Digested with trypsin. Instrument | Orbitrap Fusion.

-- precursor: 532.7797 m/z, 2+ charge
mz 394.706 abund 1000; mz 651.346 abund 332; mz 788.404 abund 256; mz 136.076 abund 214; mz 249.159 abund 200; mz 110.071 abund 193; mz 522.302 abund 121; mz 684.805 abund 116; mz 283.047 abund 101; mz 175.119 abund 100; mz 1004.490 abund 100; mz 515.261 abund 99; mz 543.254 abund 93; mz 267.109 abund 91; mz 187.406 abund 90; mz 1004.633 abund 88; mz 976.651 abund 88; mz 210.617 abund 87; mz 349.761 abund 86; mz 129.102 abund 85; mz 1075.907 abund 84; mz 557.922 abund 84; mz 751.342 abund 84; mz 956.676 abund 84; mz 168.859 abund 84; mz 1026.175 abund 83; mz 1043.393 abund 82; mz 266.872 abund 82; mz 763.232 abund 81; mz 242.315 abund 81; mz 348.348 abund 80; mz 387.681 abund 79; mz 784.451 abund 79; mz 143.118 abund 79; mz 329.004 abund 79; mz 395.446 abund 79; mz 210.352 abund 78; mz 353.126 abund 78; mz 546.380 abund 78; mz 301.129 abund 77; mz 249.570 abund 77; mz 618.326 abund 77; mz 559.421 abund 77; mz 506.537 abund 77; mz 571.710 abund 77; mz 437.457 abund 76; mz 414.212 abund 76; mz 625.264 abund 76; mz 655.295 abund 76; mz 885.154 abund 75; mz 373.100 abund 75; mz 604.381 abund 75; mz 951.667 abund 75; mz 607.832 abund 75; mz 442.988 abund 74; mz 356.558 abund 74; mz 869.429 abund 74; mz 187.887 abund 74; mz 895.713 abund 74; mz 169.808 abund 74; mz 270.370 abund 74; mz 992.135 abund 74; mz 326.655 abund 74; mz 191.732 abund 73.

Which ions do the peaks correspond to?
110.071 H immonium, 136.076 Y immonium, 175.119 y1, 249.159 a2, 394.706 y6^2+, 414.212 b3, 515.261 a4, 522.302 y4, 543.254 b4, 651.346 y5, 788.404 y6

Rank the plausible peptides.
LYHESLFR
Probability: 0.95
Other candidates: none

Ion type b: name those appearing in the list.
b3 and b4.

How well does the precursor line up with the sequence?
Expected m/z 532.7798; deviation -0.2 ppm.

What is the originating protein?
Guanosine nucleotide diphosphate dissociation inhibitor (CHLRE_09g388467v5, A8J146), residues 210 to 217.